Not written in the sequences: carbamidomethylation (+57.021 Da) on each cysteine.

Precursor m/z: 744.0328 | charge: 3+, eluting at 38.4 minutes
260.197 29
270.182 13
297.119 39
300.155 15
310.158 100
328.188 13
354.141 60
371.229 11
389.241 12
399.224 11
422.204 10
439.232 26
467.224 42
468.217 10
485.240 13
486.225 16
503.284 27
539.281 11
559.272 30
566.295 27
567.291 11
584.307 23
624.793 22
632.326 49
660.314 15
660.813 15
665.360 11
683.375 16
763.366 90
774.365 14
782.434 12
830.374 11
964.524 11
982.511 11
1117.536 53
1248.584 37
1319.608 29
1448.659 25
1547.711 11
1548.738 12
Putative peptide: EGQGLVVVEAMK(bio)MENELK
Confidence: 0.90
Mods: biotinylation on K12; Formula: C95H160N24O31S3; Theoretical neutral mass: 2229.0843 Da; Precursor error: -3.5 ppm; Bond coverage: 12 of 17; Protein's organism: Myxococcus xanthus; Neutral mass: 2229.077 Da
Peak assignments: 763.366 is y6, 354.141 is b4-H2O, 1117.536 is y7, 632.326 is y5, 467.224 is b5-H2O, 297.119 is b3-H2O, 1248.584 is y8, 559.272 is y7²⁺, 1319.608 is y9, 260.197 is y2, 566.295 is b6-H2O, 503.284 is y4, 1448.659 is y10, 584.307 is b6, 624.793 is y8²⁺, 683.375 is b7, 660.813 is y9²⁺+i, 300.155 is internal VEA, 660.314 is y9²⁺, 774.365 is y11²⁺, 485.240 is b5, 270.182 is internal GLV, 328.188 is internal VVE, 389.241 is y3, 782.434 is b8, 371.229 is y3-H2O, 982.511 is b10, 964.524 is b10-H2O, 1547.711 is y11, 399.224 is internal VVEA, 665.360 is b7-H2O, 468.217 is b5-NH3

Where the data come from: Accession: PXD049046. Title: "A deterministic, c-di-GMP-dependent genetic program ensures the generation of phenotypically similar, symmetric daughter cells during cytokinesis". The biological material was derived from Myxococcus xanthus. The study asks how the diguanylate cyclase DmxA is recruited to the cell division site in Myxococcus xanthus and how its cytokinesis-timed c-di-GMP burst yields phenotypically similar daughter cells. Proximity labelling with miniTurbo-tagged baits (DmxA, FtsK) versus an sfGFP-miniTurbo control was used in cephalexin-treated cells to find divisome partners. The sample: material: cells; treatment: biotin 100 µM and cephalexin 35 µg/ml; time: 4 h; medium: 1% CTT liquid medium; extract: streptavidin enrichment of biotinylated proteins, on-bead tryptic digest. The peptides come from proteins digested with trypsin. Recorded with HCD fragmentation (instrument: Orbitrap Exploris 480).